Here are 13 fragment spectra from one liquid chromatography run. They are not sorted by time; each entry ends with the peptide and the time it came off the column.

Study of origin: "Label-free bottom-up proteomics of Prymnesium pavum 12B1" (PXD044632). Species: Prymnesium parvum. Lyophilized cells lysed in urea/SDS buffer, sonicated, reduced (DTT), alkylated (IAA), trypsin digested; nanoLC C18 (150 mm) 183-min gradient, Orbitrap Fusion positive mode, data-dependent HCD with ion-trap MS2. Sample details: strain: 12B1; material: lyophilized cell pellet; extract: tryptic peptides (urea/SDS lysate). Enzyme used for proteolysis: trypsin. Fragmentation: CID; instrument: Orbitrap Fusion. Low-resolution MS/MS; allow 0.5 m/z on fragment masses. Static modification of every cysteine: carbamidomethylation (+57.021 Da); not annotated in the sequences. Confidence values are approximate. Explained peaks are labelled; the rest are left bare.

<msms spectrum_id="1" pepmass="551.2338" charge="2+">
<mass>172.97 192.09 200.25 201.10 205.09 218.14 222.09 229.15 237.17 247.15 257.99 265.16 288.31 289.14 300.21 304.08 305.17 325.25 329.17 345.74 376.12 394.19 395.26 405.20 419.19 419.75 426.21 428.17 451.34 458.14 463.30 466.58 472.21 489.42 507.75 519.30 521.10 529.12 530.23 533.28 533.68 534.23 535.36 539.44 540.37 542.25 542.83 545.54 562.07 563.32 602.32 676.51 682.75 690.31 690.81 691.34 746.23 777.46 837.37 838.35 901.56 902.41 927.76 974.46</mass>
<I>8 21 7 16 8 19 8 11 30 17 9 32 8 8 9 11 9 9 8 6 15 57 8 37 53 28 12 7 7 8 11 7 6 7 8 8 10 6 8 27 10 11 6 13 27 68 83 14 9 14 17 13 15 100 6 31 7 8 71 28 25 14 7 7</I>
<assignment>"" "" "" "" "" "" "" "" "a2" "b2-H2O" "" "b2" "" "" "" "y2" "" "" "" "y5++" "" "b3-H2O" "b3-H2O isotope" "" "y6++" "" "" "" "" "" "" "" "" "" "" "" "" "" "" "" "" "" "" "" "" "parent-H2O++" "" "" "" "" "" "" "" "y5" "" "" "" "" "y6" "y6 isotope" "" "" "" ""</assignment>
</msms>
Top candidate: YTFPCEER
P(correct): 0.90
Runners-up: none in contention
Eluted at 53.4 min

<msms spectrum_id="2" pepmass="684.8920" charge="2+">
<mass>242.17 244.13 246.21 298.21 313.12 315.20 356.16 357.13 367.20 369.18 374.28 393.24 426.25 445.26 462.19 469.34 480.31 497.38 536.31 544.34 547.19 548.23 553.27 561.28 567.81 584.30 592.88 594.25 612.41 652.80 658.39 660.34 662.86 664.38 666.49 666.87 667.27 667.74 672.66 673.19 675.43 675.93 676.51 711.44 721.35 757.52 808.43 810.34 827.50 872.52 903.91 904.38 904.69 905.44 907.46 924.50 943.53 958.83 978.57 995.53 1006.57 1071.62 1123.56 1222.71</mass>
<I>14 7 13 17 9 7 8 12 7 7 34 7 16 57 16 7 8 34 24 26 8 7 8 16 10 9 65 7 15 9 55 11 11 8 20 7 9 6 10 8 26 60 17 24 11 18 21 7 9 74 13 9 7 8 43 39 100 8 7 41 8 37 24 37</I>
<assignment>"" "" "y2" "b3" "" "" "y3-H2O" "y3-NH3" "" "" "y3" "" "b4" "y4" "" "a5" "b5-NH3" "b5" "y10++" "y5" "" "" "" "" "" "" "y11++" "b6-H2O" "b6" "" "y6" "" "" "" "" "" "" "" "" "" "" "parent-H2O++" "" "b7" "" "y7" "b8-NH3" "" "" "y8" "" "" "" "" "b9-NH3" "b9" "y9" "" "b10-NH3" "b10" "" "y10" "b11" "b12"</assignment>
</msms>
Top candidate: ALLQADVNVAQVK
P(correct): 0.99
Runners-up: none in contention
Eluted at 73.6 min

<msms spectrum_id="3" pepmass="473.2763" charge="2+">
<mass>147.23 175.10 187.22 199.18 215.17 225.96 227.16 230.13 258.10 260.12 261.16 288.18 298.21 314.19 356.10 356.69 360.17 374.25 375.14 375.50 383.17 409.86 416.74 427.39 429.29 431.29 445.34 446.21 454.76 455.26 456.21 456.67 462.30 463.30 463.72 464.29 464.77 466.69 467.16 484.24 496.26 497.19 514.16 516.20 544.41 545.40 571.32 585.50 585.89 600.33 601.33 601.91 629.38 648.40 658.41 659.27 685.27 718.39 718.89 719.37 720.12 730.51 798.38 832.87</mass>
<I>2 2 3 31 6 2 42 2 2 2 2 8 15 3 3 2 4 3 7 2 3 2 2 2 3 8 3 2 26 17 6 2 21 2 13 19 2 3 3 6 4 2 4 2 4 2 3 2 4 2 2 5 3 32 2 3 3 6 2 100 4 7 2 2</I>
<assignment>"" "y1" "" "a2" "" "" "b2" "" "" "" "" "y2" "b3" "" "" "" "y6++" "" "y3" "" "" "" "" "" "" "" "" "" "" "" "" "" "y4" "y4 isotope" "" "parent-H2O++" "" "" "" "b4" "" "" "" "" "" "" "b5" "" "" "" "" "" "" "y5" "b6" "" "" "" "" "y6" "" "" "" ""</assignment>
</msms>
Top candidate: LLAWSSLR
P(correct): 0.99
Runners-up: none in contention
Eluted at 83.3 min

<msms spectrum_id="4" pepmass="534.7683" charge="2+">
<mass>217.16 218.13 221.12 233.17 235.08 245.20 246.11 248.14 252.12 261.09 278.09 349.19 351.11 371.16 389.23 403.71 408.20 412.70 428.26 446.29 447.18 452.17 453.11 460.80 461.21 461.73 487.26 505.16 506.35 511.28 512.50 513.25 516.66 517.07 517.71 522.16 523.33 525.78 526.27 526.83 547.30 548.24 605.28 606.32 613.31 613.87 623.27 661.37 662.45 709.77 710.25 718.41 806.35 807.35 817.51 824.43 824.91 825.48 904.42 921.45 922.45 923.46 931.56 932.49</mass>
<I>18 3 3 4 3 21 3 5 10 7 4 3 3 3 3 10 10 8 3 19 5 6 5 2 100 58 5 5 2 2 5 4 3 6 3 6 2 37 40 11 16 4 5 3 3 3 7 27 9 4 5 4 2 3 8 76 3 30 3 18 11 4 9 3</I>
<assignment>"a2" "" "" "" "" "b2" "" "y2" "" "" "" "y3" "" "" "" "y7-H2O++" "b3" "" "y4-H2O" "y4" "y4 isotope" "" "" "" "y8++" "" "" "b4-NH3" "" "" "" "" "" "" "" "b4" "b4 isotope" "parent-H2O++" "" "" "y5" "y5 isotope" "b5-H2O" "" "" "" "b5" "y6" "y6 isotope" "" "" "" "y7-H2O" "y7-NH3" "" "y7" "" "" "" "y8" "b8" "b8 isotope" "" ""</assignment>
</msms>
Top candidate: FPYNTPTTK
P(correct): 0.99
Runners-up: none in contention
Eluted at 44.5 min

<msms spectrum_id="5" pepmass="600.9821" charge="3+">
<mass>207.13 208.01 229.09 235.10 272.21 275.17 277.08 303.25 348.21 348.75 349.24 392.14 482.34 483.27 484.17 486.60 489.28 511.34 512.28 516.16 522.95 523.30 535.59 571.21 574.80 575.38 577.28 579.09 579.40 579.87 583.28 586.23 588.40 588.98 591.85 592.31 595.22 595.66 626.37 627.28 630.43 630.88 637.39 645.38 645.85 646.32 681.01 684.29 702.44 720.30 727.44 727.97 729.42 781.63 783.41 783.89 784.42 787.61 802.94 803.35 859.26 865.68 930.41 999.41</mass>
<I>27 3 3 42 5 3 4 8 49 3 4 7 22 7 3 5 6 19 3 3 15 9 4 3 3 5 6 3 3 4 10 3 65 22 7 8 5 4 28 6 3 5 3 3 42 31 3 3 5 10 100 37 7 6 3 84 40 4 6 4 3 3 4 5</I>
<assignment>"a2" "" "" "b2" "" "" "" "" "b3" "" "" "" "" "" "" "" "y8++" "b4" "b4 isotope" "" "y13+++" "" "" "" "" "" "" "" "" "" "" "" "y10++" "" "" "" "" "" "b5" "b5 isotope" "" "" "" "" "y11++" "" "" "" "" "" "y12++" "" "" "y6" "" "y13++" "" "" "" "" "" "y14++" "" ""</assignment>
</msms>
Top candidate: AYLYDPTPVHVALWR
P(correct): 0.99
Runners-up: none in contention
Eluted at 96.4 min

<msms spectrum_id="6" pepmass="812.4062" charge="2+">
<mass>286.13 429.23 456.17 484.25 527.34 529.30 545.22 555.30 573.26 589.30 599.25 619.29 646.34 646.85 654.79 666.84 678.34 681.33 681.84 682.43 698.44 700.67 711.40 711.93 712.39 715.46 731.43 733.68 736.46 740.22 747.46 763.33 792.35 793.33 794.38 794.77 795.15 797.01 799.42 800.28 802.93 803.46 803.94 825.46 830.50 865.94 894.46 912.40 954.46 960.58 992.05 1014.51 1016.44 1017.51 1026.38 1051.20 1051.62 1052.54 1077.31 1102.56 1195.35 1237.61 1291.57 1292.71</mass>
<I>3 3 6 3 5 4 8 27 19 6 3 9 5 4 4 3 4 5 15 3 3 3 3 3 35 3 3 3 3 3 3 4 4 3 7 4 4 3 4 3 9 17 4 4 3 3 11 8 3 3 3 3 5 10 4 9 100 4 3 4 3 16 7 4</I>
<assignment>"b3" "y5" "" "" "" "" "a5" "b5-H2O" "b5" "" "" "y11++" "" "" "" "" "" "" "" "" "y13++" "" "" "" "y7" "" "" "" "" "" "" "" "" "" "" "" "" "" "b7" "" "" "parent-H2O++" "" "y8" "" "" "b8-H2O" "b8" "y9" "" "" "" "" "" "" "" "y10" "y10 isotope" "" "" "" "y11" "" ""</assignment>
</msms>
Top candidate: VEGTWPELPWGPAGK
P(correct): 0.99
Runners-up: none in contention
Eluted at 104.9 min

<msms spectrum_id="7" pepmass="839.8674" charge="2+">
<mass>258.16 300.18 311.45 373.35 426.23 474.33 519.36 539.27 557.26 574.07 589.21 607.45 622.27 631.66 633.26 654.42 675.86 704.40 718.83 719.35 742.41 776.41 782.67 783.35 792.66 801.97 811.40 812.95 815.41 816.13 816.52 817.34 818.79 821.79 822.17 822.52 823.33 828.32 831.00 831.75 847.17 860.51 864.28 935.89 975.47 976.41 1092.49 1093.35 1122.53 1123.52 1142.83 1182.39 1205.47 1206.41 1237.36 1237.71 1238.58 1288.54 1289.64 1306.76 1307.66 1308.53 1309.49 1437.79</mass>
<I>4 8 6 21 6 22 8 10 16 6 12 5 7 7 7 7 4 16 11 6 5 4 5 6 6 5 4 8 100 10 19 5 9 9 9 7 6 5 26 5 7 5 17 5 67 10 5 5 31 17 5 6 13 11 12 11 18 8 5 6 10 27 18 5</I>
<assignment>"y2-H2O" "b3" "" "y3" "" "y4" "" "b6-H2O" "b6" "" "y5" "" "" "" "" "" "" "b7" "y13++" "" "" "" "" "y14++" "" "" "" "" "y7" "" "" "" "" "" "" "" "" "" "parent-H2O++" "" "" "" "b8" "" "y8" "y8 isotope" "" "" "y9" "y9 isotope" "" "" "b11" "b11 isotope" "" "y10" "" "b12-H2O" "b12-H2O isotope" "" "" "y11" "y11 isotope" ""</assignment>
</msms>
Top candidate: LEGAADFCPEDTPTR
P(correct): 0.99
Runners-up: none in contention
Eluted at 65.2 min

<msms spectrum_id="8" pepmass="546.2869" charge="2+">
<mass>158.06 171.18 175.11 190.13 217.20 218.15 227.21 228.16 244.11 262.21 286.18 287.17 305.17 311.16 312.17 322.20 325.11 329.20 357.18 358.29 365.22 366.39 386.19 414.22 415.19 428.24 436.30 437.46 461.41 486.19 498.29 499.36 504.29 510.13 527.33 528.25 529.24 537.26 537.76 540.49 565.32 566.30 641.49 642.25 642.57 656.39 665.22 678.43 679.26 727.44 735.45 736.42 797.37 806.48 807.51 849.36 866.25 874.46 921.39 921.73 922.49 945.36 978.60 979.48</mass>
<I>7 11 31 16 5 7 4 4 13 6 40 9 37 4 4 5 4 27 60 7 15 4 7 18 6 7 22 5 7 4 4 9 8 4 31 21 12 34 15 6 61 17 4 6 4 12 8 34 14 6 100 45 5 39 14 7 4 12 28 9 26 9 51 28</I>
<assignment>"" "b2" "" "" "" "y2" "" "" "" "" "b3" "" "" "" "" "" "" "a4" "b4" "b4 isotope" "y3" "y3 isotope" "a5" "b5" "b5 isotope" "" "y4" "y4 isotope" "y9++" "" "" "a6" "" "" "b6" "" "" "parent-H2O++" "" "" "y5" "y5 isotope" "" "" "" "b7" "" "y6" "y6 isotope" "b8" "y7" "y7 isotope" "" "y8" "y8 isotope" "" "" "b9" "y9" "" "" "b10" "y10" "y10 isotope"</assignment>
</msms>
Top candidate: IGDAGIEAFAK
P(correct): 0.99
Runners-up: none in contention
Eluted at 70.1 min

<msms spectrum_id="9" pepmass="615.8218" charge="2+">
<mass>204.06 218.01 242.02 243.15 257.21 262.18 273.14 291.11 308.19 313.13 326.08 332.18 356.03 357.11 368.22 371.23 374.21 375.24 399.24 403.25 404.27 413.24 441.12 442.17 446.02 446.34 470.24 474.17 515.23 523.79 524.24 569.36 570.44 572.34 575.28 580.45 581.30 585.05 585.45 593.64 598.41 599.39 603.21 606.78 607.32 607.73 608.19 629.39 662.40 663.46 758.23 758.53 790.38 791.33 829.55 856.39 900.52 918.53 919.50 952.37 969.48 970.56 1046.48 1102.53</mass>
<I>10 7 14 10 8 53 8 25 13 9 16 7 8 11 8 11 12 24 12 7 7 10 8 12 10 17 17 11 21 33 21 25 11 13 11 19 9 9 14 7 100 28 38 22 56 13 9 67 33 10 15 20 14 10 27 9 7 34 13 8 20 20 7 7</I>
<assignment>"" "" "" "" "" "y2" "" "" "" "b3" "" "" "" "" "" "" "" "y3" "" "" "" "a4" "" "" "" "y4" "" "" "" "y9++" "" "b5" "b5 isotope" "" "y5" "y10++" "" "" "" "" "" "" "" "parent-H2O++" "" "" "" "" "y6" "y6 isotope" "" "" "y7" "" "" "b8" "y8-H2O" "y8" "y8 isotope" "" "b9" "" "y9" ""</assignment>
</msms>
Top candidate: ALQQQSEAISR
P(correct): 0.99
Runners-up: none in contention
Eluted at 29.5 min

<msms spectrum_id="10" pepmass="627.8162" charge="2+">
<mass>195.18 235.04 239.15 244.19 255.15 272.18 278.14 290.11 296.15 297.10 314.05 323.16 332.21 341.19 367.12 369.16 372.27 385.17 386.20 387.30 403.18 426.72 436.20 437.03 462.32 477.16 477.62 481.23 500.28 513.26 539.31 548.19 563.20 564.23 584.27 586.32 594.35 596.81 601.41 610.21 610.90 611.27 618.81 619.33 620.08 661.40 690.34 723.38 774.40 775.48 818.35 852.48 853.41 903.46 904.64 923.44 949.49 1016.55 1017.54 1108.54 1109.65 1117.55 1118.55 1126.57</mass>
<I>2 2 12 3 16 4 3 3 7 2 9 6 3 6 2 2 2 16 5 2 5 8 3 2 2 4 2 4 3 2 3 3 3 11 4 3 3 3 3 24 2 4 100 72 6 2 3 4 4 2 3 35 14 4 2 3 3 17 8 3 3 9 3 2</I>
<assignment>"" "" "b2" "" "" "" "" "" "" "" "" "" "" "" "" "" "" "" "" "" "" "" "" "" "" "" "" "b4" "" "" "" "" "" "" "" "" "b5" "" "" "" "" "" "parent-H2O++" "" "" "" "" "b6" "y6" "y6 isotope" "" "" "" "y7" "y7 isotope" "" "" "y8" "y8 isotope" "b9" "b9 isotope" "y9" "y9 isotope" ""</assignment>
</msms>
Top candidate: HTLELEQQEK
P(correct): 0.99
Runners-up: none in contention
Eluted at 25.7 min

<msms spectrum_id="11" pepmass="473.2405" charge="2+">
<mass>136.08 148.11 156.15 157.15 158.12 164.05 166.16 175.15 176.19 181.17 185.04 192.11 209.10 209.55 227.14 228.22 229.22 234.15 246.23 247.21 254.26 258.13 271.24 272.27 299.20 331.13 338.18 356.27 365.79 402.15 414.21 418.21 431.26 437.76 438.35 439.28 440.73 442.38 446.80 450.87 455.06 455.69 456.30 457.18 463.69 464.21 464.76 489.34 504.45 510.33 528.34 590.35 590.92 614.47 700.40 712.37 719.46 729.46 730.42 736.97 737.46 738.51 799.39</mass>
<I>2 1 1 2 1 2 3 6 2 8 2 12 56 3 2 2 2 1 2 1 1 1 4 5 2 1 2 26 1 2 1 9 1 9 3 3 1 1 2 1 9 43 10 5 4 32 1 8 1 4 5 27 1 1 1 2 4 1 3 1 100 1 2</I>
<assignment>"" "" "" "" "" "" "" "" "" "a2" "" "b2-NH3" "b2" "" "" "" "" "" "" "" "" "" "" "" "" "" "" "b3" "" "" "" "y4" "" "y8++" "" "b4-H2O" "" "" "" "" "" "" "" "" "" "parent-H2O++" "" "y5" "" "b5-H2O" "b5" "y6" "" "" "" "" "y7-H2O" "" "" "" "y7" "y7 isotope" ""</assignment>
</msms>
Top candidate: AHFTAPSSK
P(correct): 0.99
Runners-up: none in contention
Eluted at 13.3 min

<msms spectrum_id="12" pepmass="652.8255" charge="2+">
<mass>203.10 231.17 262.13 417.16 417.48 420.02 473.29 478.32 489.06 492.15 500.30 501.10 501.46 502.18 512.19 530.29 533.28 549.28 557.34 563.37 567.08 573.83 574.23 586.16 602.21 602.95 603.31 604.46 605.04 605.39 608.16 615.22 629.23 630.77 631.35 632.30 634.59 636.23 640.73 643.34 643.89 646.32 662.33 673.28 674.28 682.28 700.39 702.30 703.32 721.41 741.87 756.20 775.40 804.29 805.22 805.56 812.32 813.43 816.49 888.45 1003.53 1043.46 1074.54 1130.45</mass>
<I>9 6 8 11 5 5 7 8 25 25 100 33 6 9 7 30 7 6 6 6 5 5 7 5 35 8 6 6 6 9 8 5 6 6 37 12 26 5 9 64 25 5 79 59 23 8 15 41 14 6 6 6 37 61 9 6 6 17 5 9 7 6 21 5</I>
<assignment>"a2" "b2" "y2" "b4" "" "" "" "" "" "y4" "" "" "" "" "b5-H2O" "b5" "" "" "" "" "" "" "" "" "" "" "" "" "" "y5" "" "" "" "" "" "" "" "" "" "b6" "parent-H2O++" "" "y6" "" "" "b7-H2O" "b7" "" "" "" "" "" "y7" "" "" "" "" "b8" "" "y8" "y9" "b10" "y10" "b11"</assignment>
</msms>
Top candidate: MVADILGIDDSR
P(correct): 0.99
Runners-up: none in contention
Eluted at 89.3 min

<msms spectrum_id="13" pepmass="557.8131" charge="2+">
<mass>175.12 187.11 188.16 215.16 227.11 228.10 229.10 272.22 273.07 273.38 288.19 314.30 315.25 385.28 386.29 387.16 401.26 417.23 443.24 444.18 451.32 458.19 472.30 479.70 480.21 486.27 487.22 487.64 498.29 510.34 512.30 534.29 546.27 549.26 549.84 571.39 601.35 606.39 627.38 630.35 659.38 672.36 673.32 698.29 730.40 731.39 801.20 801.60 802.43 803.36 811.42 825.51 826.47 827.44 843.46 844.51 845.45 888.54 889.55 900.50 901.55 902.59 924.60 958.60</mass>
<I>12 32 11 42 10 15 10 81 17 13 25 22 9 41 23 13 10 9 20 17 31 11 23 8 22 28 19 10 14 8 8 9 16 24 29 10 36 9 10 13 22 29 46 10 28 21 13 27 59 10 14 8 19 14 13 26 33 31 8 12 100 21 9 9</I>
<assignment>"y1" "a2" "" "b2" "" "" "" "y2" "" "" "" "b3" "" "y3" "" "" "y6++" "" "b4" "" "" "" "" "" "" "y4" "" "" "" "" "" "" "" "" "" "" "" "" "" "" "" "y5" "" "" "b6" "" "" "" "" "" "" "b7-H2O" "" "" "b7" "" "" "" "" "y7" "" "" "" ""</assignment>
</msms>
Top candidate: TLVEWTIPR
P(correct): 0.99
Runners-up: none in contention
Eluted at 88.8 min